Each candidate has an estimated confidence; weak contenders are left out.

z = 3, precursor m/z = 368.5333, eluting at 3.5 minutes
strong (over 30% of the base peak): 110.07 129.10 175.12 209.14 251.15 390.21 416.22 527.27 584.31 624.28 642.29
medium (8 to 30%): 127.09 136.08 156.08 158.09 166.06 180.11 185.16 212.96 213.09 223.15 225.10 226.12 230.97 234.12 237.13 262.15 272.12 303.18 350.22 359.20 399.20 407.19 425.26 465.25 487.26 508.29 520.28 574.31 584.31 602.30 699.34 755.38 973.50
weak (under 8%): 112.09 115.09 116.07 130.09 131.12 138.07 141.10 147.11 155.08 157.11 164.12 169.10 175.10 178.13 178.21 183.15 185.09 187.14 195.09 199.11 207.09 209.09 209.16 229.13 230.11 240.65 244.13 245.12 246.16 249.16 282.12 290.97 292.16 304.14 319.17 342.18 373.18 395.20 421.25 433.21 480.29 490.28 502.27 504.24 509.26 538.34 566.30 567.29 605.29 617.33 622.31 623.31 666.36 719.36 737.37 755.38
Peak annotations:
m/z 175.12: y1+
m/z 262.15: y2+
m/z 359.20: y3+
m/z 180.11: y3++
m/z 416.22: y4+
m/z 487.26: y5+
m/z 584.31: y6+
m/z 699.34: y7+
m/z 520.28: b4+
m/z 617.33: b5+
m/z 157.11: y1-H2O+
m/z 158.09: y1-NH3+
m/z 245.12: y2-NH3+
m/z 342.18: y3-NH3+
m/z 399.20: y4-NH3+
m/z 566.30: y6-H2O+
m/z 567.29: y6-NH3+
m/z 502.27: b4-H2O+
m/z 249.16: a2+
m/z 226.12: internal-PAG
m/z 407.19: internal-YKD
m/z 504.24: internal-YKDP
m/z 112.09: imm(R-NH3)
m/z 136.08: imm(Y)
Plausible peptides:
1. LYKDPAGPSR | almost certain, 99%
PTMs: none | Molecular formula: C49H78N14O15 | Error: +0.9 ppm | Bond coverage: 7 of 9 | Observed mass: 1102.578 Da | Stretches of unproven order: L1-K3

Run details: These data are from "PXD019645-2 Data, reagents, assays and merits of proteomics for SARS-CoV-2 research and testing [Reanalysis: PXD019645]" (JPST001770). Protease for the digest: trypsin. Spectra were acquired on Orbitrap Fusion Lumos.